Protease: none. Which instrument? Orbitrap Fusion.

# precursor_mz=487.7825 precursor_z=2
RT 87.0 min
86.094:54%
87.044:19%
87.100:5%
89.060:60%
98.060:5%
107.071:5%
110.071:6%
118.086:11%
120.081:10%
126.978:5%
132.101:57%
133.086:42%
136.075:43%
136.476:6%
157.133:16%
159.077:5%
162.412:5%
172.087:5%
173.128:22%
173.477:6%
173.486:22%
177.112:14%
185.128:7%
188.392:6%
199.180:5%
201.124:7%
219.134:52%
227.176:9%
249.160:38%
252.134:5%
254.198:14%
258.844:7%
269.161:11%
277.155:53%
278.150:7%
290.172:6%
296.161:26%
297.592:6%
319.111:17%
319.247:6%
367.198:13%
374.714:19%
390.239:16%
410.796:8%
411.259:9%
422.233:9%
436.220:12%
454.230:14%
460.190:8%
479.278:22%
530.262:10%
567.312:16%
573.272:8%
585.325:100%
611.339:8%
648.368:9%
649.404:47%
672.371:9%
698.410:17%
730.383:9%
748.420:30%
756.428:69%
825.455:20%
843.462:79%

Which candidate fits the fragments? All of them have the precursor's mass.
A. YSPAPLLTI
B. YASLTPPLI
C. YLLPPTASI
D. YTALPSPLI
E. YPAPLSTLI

C - YLLPPTASI. The matched b and y ions number 2 for A, 3 for B, 9 for C, 3 for D and 3 for E.

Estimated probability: 0.99
What each peak is: 132.10 [y1] | 219.13 [y2] | 290.17 [y3] | 585.33 [y6] | 698.41 [y7] | 277.16 [b2] | 390.24 [b3] | 756.43 [b7] | 843.46 [b8] | 201.12 [y2-H2O] | 567.31 [y6-H2O] | 825.46 [b8-H2O] | 249.16 [a2] | 159.08 [AS internal] | 199.18 [LL-CO internal] | 227.18 [LL internal] | 278.15 [PPT-H2O internal] | 296.16 [PPT internal] | 367.20 [PPTA internal] | 454.23 [PPTAS internal] | 136.08 [immonium Y]